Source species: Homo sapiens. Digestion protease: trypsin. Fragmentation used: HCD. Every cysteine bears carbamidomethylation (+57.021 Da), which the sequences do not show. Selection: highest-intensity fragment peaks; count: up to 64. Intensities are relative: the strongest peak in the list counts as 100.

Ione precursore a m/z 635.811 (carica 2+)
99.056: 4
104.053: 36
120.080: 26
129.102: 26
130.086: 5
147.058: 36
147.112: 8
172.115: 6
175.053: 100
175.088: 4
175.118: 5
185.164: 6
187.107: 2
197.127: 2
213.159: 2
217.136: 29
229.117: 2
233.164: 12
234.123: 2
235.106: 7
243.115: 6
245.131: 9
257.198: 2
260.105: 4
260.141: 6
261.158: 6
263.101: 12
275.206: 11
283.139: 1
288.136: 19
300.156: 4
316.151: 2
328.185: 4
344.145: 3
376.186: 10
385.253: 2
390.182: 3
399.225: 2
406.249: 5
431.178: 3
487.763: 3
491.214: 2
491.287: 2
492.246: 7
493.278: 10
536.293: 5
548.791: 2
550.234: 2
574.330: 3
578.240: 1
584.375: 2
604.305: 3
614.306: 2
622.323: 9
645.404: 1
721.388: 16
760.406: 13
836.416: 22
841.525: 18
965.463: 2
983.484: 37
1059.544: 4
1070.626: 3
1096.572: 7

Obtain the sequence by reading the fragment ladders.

A precursor at m/z 635.811 with charge 2+ means a neutral mass of 1269.607 Da.

Start at 19.018 (water plus a proton) and follow the y series from the C-terminus:
y1 147.112: +128.094 = K
y2 275.206: +128.094 = K
y3 406.249: +131.043 = M
y4 493.278: +87.029 = S
y5 622.323: +129.045 = E
y6 721.388: +99.065 = V
y7 836.416: +115.028 = D
y8 983.484: +147.068 = F
y9 1096.572: +113.088 = L/I
MH+ minus the last y ion: 174.04 = a gap that this step does not resolve

b series from the N-terminal end, starting value H+ (1.007):
b? 175.053: +174.046 = perhaps S + S
b? 288.136: +113.083 = L/I
b? 550.234: +262.098 = a gap that could be D + F, or M + M

Reading, N- to C-terminus: [174.046]LFDVESMKK (unresolved stretches are given as masses). Mass does not tell L from I, so L stands for either.

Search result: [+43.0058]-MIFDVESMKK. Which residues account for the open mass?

[+43.0058]-M accounts for the 174.046 gap (calc. 174.046).
Calculated mass 1269.610 Da; observed 1269.607 Da.

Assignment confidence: 99%
Fragment ions: 147.112 = y1 | 275.206 = y2 | 406.249 = y3 | 493.278 = y4 | 622.323 = y5 | 721.388 = y6 | 836.416 = y7 | 983.484 = y8 | 492.246 = y8^2+ | 1096.572 = y9 | 548.791 = y9^2+ | 175.053 = b1 | 288.136 = b2 | 550.234 = b4 | 129.102 = y1-H2O | 130.086 = y1-NH3 | 257.198 = y2-H2O | 604.305 = y5-H2O | 965.463 = y8-H2O | 147.058 = a1 | 260.141 = a2 | 229.117 = VE internal | 233.164 = IF-CO internal | 235.106 = FD-CO internal | 261.158 = IF internal | 263.101 = FD internal | 316.151 = VES internal | 344.145 = DVE internal | 376.186 = IFD internal | 431.178 = DVES internal | 491.214 = FDVE internal | 104.053 = immonium M | 120.080 = immonium F